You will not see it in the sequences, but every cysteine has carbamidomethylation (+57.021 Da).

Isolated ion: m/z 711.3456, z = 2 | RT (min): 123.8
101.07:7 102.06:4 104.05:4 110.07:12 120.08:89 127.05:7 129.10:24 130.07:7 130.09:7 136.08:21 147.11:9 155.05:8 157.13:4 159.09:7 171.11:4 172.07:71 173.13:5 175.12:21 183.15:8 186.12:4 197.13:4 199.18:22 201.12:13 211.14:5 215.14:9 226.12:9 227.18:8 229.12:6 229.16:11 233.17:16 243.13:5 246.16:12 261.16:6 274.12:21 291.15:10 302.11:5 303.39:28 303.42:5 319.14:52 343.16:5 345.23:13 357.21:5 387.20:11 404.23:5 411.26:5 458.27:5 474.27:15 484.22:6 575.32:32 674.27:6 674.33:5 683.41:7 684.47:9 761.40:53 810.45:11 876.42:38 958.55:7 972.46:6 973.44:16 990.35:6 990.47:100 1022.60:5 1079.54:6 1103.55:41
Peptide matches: {"GNFLNDWTEVAR": 0.99}
PTMs: none
Monoisotopic mass: 1420.6735 Da
Backbone bonds with an ion: 10 of 11
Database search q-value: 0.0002
From protein: Probable enoyl-CoA hydratase, mitochondrial (Echs1, Q7JR58)
Residues: 119-130
Organism: Drosophila melanogaster
Measured neutral mass: 1420.677 Da
Termini: one end was not made by the enzyme
Peak annotations:
101.07 7 ?
102.06 4 imm(E)
104.05 4 ?
110.07 12 ?
120.08 89 imm(F)
127.05 7 ?
129.10 24 ?
130.07 7 ?
130.09 7 ?
136.08 21 ?
147.11 9 ?
155.05 8 b2-NH3
157.13 4 ?
159.09 7 imm(W)
171.11 4 int VA
172.07 71 b2
173.13 5 ?
175.12 21 y1
183.15 8 ?
186.12 4 ?
197.13 4 ?
199.18 22 ?
201.12 13 int EV-CO
211.14 5 ?
215.14 9 ?
226.12 9 ?
227.18 8 ?
229.12 6 int EV
229.16 11 ?
233.17 16 int FL-CO
243.13 5 ?
246.16 12 y2
261.16 6 int FL
274.12 21 ?
291.15 10 a3
302.11 5 b3-NH3
303.39 28 ?
303.42 5 ?
319.14 52 b3
343.16 5 int LND
345.23 13 y3
357.21 5 ?
387.20 11 ?
404.23 5 ?
411.26 5 ?
458.27 5 ?
474.27 15 y4
484.22 6 ?
575.32 32 y5
674.27 6 ?
674.33 5 y11-NH3²⁺
683.41 7 ?
684.47 9 ?
761.40 53 y6
810.45 11 ?
876.42 38 y7
958.55 7 ?
972.46 6 y8-H2O
973.44 16 y8-NH3
990.35 6 ?
990.47 100 y8
1022.60 5 ?
1079.54 6 ?
1103.55 41 y9

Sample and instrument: Species sampled: Drosophila melanogaster. Larvae grown on holidic food with light or isotope-labelled serine; total larval proteins reduced, alkylated, trypsin-digested, desalted on C18; LC-MS/MS on Q Exactive HF. Proteolytic enzyme: trypsin. The spectra were recorded with HCD fragmentation.